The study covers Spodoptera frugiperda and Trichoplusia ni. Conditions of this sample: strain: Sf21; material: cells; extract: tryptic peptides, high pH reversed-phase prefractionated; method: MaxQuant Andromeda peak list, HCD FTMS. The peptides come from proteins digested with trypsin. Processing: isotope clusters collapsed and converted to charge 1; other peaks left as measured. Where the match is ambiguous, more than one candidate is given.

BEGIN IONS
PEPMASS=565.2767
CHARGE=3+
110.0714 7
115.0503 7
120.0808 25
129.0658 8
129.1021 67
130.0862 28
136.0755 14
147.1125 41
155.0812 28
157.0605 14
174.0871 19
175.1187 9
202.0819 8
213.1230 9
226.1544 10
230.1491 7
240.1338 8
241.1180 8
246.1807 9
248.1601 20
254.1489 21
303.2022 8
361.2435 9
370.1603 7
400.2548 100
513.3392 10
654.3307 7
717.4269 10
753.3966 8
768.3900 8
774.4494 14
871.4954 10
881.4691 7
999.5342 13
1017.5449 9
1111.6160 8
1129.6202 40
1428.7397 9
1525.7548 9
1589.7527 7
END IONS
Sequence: NSC(+57.02)RPGM(+15.99)TGGFLPGVK (0.99)
Theoretical neutral mass: 1692.8076 Da; Precursor mass error: +0.4 ppm; Explained intensity: 61%; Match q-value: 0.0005; Precursor neutral mass: 1692.808 Da; Order not fixed by the main ion series: N1-S2, C3-T8, G10-F11
Peaks accounted for: 147.1125 is y1 +K, 246.1807 is y2 +V, 303.2022 is y3 +G, 400.2548 is y4 +P, 513.3392 is y5 +L, 717.4269 is y7 +GF, 774.4494 is y8 +G, 202.0819 is b2 +NS, 129.1021 is y1-H2O, 130.0862 is y1-NH3, 1428.7397 is y14-CH4SO, 174.0871 is a2, 115.0503 is internal-GG, 155.0812 is internal-PG, 254.1489 is internal-PGV, 120.0808 is imm. F